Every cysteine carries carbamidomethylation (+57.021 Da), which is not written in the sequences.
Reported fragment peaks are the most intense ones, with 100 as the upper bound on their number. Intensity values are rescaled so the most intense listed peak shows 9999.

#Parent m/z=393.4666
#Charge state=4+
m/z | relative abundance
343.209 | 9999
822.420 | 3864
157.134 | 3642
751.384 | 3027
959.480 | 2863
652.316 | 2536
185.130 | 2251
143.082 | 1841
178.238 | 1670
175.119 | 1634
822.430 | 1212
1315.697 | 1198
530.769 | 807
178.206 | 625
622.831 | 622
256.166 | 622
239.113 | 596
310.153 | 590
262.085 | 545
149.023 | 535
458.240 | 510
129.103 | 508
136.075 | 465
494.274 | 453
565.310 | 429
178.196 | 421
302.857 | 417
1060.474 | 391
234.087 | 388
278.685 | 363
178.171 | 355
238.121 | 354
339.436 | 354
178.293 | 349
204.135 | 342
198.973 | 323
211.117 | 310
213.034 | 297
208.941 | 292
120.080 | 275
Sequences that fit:
#1 AALAALTHAVGHDPAR, confident
Modifications: none | Chemical formula: C68H111N23O20 | Mass error: -0.2 ppm | Intensity explained: 76% | Taxon: Trichoplusia ni | Precursor neutral mass: 1569.837 Da | Peptide ends: one end was not made by the enzyme
Annotated peaks:
b2: 143.08
AL-CO internal: 157.13
y1: 175.12
AL internal: 185.13
TH internal: 239.11
b3: 256.17
THA internal: 310.15
y3: 343.21
y4: 458.24
y10²⁺: 530.77
y12²⁺: 622.83
y6: 652.32
y7: 751.38
y8: 822.42
y9: 959.48
y13: 1315.70

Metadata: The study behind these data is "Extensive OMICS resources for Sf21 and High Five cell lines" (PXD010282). The study covers Spodoptera frugiperda and Trichoplusia ni. Sample details: strain: High Five; material: cells; extract: tryptic peptides, high pH reversed-phase prefractionated; method: MaxQuant Andromeda peak list, HCD FTMS. Protease: trypsin. Multiply charged fragments may be listed at their singly charged m/z, since the data were charge-deconvoluted.